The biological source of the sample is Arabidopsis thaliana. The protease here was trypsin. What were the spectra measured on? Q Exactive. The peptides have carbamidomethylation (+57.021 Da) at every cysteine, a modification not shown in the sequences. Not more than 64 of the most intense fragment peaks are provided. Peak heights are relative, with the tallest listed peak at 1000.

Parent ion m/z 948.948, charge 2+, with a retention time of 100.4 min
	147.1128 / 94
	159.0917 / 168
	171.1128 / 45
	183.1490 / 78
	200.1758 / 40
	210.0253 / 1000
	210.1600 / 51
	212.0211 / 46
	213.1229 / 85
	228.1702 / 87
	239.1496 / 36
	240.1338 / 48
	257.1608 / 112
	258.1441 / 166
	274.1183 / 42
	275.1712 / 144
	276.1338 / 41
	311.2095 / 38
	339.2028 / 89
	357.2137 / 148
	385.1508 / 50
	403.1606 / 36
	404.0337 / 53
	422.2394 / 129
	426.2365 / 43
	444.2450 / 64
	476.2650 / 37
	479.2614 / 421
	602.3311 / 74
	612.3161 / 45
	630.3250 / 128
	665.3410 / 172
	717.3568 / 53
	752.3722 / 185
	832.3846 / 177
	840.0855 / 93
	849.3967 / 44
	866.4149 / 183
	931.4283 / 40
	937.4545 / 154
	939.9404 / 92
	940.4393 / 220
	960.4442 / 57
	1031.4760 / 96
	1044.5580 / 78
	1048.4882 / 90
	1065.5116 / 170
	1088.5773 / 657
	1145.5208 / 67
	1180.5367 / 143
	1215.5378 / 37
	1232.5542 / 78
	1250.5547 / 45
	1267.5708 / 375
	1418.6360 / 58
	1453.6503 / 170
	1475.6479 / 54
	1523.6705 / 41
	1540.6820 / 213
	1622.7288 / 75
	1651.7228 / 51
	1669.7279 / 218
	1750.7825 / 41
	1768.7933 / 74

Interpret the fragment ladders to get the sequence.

Precursor m/z = 948.948, charge = 2+, neutral mass = 1895.881 Da.

The y series is read from the C-terminus and starts from water plus a proton (19.018):
y1 147.1128: +128.0950 = K
y2 275.1712: +128.0584 = Q
y3 422.2394: +147.0682 = F
y4 479.2614: +57.0220 = G
y5 665.3410: +186.0796 = W
y6 752.3722: +87.0312 = S
y7 866.4149: +114.0427 = N
y8 937.4545: +71.0396 = A
y9 1065.5116: +128.0571 = Q
y10 1180.5367: +115.0251 = D
y11 1267.5708: +87.0341 = S
y12 1453.6503: +186.0795 = W
y13 1540.6820: +87.0317 = S
y14 1669.7279: +129.0459 = E
y15 1768.7933: +99.0654 = V
Going from the last y ion to the whole peptide (MH+): 128.10 = K

b series read N-terminus first; origin at a proton (1.007):
b2 228.1702: +227.1629 = a gap that could be K + V
b3 357.2137: +129.0435 = E
b4 444.2450: +87.0313 = S
b5 630.3250: +186.0800 = W
b6 717.3568: +87.0318 = S
b7 832.3846: +115.0278 = D
b8 960.4442: +128.0596 = Q
b9 1031.4760: +71.0318 = A
b10 1145.5208: +114.0448 = N
b11 1232.5542: +87.0334 = S
b12 1418.6360: +186.0818 = W
b13 1475.6479: +57.0119 = G
b14 1622.7288: +147.0809 = F
b15 1750.7825: +128.0537 = Q
MH+ less water exceeds the last b ion by 128.10, corresponding to K

The spectrum matches KVESWSDQANSWGFQK, whose calculated mass is 1895.880 Da.

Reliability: 99%
Interpreted peaks:
147.1128 y1
275.1712 y2
422.2394 y3
479.2614 y4
665.3410 y5
752.3722 y6
866.4149 y7
937.4545 y8
1065.5116 y9
1180.5367 y10
1267.5708 y11
1453.6503 y12
1540.6820 y13
1669.7279 y14
1768.7933 y15
228.1702 b2
357.2137 b3
444.2450 b4
630.3250 b5
717.3568 b6
832.3846 b7
960.4442 b8
1031.4760 b9
1145.5208 b10
1232.5542 b11
1418.6360 b12
1475.6479 b13
1622.7288 b14
1750.7825 b15
257.1608 y2-18
258.1441 y2-17
849.3967 y7-17
1048.4882 y9-17
1250.5547 y11-17
1651.7228 y14-18
210.1600 b2-18
339.2028 b3-18
426.2365 b4-18
612.3161 b5-18
1215.5378 b11-17
200.1758 a2
602.3311 a5
939.9404 precursor-18^2
940.4393 precursor-17^2
274.1183 int. SW
276.1338 int. FQ
385.1508 int. ESW-18
403.1606 int. ESW
159.0917 W immonium